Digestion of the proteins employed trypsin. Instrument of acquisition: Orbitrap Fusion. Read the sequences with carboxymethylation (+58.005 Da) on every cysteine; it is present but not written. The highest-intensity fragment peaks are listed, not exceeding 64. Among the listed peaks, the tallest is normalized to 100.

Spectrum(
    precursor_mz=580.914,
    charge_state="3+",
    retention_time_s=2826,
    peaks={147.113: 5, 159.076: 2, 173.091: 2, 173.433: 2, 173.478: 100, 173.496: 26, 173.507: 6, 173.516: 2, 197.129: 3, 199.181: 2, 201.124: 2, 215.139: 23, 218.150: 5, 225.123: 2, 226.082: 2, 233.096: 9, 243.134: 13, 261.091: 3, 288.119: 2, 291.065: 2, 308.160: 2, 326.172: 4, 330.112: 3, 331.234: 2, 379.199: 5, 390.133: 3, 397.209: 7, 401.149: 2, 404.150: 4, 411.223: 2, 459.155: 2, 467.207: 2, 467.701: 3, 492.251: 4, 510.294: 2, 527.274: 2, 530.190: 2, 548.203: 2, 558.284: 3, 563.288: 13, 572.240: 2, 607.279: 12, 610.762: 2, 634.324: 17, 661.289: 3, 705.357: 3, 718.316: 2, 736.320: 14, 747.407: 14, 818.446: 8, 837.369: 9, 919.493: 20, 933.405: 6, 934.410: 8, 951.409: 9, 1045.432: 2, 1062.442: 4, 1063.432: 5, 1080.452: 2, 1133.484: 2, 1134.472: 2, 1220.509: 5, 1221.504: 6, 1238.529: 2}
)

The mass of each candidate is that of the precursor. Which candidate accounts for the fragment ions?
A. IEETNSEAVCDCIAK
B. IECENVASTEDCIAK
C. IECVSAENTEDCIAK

The answer is C, IECVSAENTEDCIAK.

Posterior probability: 0.99
Peak identities:
147.113 y1
201.124 y2-NH3
215.139 a2
218.150 y2
225.123 b2-H2O
243.134 b2
288.119 int. SAE
331.234 y3
390.133 int. ECV
404.150 b3
467.207 y8-H2O++
467.701 y8-NH3++
492.251 y4
572.240 b5-H2O
607.279 y5
610.762 y11-H2O++
661.289 b6
718.316 y6-H2O
736.320 y6
837.369 y7
933.405 y8-H2O
951.409 y8
1062.442 y9-H2O
1063.432 y9-NH3
1080.452 y9
1133.484 y10-H2O
1134.472 b10
1220.509 y11-H2O
1221.504 y11-NH3
1238.529 y11
Likely interfering peptide: EITALAPSTMK (2+), giving y3 379.199, y5 563.288, y6 634.324, y7 747.407, y8 818.446, y9 919.493